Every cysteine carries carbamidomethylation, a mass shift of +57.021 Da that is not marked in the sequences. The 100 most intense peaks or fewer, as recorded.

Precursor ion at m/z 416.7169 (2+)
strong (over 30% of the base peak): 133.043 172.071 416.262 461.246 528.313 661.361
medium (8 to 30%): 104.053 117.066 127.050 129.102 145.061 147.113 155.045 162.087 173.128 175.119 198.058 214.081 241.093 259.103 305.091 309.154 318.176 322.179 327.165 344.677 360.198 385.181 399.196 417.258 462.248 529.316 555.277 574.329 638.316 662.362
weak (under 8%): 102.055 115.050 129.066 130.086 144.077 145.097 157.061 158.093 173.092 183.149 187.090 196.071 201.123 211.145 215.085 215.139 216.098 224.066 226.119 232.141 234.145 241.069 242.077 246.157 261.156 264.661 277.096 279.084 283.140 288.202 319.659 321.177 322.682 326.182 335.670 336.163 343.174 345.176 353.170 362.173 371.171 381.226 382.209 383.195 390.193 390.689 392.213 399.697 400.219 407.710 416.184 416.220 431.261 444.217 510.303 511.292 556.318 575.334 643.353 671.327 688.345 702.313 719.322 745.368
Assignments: y1 = 175.119, y2 = 246.157, y3 = 360.198, y4 = 461.246, y5 = 574.329, y6 = 661.361, b2 = 172.071, b3 = 259.103, y1-NH3 = 158.093, y3-NH3 = 343.174, y4-NH3 = 444.217, y5-H2O = 556.318, y6-H2O = 643.353, y6-H2O++ = 322.179, b2-NH3 = 155.045, b3-H2O = 241.093, b3-NH3 = 242.077, a2 = 144.077, precursor-H2O++ = 407.710, int LTNA = 400.219, y6-H2O++ 13C = 322.682, y4 13C = 462.248, y5 13C = 575.334, y6 13C = 662.362
Likeliest peptide: GNSLTNAR
Posterior probability: 0.99
Also possible: none
Elemental formula: C32H57N13O13 | Calculated mass: 831.4199 Da | Precursor mass error: -0.8 ppm | Matched intensity: 38% | Backbone bonds with an ion: 6 of 7 | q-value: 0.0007
Probably co-isolated: SGCPLGNK/2 at m/z 416.70, with b2 = 145.061, y1 = 147.113, y2 = 261.156, b3 = 305.091, y3 = 318.176, y4 = 431.261, y5 = 528.313, y6 = 688.345, y7 = 745.368

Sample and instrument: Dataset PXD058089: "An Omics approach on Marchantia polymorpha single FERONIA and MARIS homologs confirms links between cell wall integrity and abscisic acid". Taxonomy: Marchantia polymorpha. Enzyme: trypsin. Acquired on Q Exactive Plus with HCD.